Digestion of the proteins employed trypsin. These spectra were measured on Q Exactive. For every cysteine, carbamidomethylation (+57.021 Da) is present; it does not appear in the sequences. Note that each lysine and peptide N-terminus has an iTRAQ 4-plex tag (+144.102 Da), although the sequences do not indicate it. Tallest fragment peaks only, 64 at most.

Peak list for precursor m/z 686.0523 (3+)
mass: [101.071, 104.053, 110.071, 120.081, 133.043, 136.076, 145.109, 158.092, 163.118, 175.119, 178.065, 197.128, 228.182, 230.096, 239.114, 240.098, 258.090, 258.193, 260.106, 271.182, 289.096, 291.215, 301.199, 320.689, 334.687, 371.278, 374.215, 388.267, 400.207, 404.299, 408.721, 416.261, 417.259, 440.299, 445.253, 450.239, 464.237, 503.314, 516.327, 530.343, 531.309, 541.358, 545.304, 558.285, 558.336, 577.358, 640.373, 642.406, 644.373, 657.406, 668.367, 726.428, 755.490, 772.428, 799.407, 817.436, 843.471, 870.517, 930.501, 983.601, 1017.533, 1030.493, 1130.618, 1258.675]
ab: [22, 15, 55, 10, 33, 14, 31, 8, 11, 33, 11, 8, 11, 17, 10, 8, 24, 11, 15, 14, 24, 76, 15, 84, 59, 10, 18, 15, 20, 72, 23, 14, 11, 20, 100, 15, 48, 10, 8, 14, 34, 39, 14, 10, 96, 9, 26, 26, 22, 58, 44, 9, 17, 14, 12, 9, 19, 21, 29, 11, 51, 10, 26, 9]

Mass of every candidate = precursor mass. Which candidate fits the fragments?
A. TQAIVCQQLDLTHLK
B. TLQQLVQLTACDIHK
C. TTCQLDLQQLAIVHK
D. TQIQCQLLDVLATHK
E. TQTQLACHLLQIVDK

Option: A; peptide: TQAIVCQQLDLTHLK.

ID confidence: 0.99
Identified fragments:
| m/z | ion |
|---|---|
| 101.071 | imm(Q) |
| 110.071 | imm(H) |
| 133.043 | imm(C(cam)) |
| 145.109 | cleaved tag |
| 271.182 | y3++ |
| 291.215 | y1 |
| 374.215 | b2 |
| 404.299 | y2 |
| 417.259 | a3 |
| 445.253 | b3 |
| 530.343 | a4 |
| 541.358 | y3 |
| 558.336 | b4 |
| 640.373 | b5-NH3 |
| 642.406 | y4 |
| 657.406 | b5 |
| 755.490 | y5 |
| 817.436 | b6 |
| 870.517 | y6 |
| 983.601 | y7 |